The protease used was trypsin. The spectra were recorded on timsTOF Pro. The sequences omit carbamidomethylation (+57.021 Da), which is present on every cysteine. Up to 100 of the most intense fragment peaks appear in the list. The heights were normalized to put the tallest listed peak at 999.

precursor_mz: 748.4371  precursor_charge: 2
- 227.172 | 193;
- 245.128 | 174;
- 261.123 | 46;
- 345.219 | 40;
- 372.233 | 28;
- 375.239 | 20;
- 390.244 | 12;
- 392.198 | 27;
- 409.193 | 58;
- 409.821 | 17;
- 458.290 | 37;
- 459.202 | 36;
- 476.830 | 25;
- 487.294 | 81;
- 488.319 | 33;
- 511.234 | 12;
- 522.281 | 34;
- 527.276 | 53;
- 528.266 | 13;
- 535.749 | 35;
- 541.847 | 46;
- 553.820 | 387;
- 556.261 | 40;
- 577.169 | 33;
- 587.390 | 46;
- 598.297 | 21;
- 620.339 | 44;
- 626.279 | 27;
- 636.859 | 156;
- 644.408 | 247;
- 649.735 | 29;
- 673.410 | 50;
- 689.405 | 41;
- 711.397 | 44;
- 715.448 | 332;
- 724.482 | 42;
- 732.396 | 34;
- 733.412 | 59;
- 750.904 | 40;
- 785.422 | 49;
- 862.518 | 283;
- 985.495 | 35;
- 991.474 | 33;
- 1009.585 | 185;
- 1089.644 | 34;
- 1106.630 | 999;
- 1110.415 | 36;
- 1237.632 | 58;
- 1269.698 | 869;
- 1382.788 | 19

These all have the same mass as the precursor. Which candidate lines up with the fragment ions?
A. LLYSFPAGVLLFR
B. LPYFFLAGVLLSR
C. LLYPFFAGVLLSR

C = LLYPFFAGVLLSR.

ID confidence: high
Marked peaks: 375.239 y3, 488.319 y4, 587.390 y5, 644.408 y6, 715.448 y7, 862.518 y8, 1009.585 y9, 1106.630 y10, 553.820 y10^2+, 1269.698 y11, 1382.788 y12, 227.172 b2, 390.244 b3, 487.294 b4, 245.128 y2-NH3, 372.233 b3-H2O, 261.123 internal YP, 392.198 internal PFF